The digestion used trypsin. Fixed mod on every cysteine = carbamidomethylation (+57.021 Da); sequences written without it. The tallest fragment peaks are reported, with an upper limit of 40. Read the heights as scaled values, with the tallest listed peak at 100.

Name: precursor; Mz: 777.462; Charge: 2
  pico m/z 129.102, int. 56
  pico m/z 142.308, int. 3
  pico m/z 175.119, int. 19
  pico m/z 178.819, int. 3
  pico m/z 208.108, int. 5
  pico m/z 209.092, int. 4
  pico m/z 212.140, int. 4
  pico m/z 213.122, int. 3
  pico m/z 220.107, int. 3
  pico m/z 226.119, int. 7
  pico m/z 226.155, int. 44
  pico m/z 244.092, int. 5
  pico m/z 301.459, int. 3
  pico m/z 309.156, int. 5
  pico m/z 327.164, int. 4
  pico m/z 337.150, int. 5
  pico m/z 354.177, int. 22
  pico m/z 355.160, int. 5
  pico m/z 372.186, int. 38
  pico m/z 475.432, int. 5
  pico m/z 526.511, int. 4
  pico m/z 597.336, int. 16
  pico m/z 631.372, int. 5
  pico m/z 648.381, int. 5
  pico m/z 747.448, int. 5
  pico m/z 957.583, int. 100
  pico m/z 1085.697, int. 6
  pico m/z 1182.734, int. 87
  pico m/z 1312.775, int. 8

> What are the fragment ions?
ion	m/z
y1	175.119
y5	648.381
y6	747.448
y8	957.583
y9	1085.697
y10	1182.734
b3	372.186
b5	597.336
b2-NH3	226.119
b3-H2O	354.177
b3-NH3	355.160
PK internal	226.155
NE internal	244.092

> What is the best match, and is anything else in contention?
#1 KNEPKPLVFNIVR (confidence 99%)

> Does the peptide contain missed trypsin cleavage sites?
The missed-cleavage count is 1, with no cut after K1.